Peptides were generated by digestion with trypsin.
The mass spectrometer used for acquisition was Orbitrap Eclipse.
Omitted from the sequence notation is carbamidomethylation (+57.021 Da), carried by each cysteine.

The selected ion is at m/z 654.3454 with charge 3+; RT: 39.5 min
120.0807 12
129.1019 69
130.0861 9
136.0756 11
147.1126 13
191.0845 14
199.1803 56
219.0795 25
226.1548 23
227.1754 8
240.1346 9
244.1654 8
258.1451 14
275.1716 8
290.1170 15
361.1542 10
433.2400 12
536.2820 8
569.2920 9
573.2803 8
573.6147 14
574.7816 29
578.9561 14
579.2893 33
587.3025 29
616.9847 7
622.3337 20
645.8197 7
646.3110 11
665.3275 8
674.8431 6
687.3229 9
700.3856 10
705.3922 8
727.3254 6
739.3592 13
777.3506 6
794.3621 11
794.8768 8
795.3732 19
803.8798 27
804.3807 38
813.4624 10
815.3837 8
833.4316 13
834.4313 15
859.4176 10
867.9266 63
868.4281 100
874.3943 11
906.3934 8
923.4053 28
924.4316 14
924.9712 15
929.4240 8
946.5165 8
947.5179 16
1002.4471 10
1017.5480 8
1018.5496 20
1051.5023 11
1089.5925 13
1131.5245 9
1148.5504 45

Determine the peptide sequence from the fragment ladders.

With m/z 654.3454 and charge 3+, the precursor has a neutral mass of 1960.014 Da.

Starting from water plus a proton (19.018), the y series reads from the C-terminus:
y1 147.1126: +128.0948 = K
y2 275.1716: +128.0590 = Q
y4 536.2820: +261.1104 = a gap that could be F + N
y5 665.3275: +129.0455 = E
y6 794.3621: +129.0346 = E
y7 923.4053: +129.0432 = E
y8 1051.5023: +128.0970 = K
y9 1148.5504: +97.0481 = P
Subtract the last y ion from the whole peptide (MH+): 812.47 = unidentified residues

b series, N-terminal residue first, counted from a proton (1.007):
b2 227.1754: +226.1681 = a gap consistent with L/I + L/I
b 700.3856: +473.2102 = unidentified residues
b 813.4624: +113.0768 = L/I

Partial sequence: (226.1681 Da)(473.2102 Da)LPKEEE(261.1104 Da)QK. Leu and Ile weigh the same, so both are written L.

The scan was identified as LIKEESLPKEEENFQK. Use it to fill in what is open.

LI accounts for the 226.1681 gap (calc. 226.168).
KEES accounts for the 473.2102 gap (calc. 473.212).
NF accounts for the 261.1104 gap (calc. 261.111).
The whole peptide comes to 1960.015 Da, against 1960.014 measured.

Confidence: near certain, 99%
Explained peaks:
868.4281: y14 2+ isotope
129.1019: y1-H2O
867.9266: y14 2+
199.1803: a2
1148.5504: y9
804.3807: y13 2+ isotope
574.7816: y9 2+
923.4053: y7
803.8798: y13 2+
226.1548: int. PK
795.3732: y13-NH3 2+
258.1451: y2-NH3
578.9561: y14 3+
147.1126: y1
739.3592: y12 2+
120.0807: imm(F)
794.3621: y6
1051.5023: y8
859.4176: y14-NH3 2+
813.4624: b7
700.3856: b6
1131.5245: y9-NH3
130.0861: y1-NH3
906.3934: y7-NH3
275.1716: y2
665.3275: y5
794.8768: y13-H2O 2+
536.2820: y4
227.1754: b2
727.3254: int. PKEEEN
674.8431: y11 2+
777.3506: y6-NH3
Likely interfering peptide: M[+15.9949]AAAIETAVTQGK, charge 2, m/z 653.84; its peaks: b2 219.0795, b3 290.1170, b4 361.1542, y4 433.2400, y8 833.4316, y9 946.5165, y10 1017.5480